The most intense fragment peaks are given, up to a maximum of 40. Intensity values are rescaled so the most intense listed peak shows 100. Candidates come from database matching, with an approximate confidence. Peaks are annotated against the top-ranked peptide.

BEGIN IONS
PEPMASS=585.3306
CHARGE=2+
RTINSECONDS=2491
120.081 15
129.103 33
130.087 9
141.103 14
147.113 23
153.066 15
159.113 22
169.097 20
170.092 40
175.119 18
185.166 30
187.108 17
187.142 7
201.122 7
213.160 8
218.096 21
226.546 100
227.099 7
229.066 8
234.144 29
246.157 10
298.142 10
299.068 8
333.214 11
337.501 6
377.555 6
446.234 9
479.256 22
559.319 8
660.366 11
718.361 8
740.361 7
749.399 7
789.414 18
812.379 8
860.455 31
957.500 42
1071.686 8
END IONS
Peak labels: 175.12 -> y1 | 185.17 -> a2 | 213.16 -> b2 | 246.16 -> y2 | 298.14 -> PAE internal | 446.23 -> y4 | 479.26 -> y9(2+) | 559.32 -> y5 | 660.37 -> y6 | 789.41 -> y7 | 860.46 -> y8 | 957.50 -> y9
Sequences that fit:
  IVPAETLAEAR 0.99
Modified residues: none; Molecular formula: C51H88N14O17; Precursor mass error: +1.2 ppm; Explained intensity: 32%; Protein: Peptidase M20 dimerisation domain-containing protein (FOMPIDRAFT_1029237, S8EDK5)

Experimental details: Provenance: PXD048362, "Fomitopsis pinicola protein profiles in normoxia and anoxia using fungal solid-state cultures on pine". Sample source (organism): Fomitopsis pinicola. Digestion was done with trypsin. Source instrument: Orbitrap Exploris 480.